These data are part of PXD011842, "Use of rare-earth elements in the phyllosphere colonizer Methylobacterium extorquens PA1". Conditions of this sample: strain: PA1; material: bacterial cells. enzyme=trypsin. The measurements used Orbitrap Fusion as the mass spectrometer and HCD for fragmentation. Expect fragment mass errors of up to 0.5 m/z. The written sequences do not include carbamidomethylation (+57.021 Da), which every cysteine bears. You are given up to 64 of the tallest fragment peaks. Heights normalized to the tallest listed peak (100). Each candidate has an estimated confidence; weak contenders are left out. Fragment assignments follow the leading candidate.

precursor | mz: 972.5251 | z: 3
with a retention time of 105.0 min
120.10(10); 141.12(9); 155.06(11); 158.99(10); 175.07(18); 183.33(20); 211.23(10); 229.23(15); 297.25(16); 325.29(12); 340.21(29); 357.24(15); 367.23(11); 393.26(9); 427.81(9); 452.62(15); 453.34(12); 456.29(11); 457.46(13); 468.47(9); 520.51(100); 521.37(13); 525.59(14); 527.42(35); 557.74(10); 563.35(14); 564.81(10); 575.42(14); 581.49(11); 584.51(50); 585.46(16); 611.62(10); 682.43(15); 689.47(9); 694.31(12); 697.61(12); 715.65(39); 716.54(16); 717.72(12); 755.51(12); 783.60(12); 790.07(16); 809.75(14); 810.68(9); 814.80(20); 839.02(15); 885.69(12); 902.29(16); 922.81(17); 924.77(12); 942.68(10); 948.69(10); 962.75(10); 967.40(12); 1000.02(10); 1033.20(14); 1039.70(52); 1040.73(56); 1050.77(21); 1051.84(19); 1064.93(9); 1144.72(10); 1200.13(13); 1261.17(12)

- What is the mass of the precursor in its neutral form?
  2914.553 Da; that is (m/z − 1.00728) times 3.

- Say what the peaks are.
  - 367.23: b(4)
- 468.47: b(5)
- 520.51: y(11)^2+
- 527.42: y(5)
- 581.49: b(6)
- 584.51: y(6)
- 585.46: y(6) 13C
- 697.61: y(7)-H2O
- 715.65: y(7)
- 716.54: y(7) 13C
- 809.75: b(8)
- 814.80: y(8)
- 885.69: y(9)
- 922.81: b(9)
- 924.77: y(19)-H2O^2+ or y(10)-H2O
- 942.68: y(10)
- 1039.70: y(11)
- 1050.77: b(11)

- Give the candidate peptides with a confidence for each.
  PAPTTIDLIGAPIEIGTSEPGAVMGPAALR (confidence 0.98)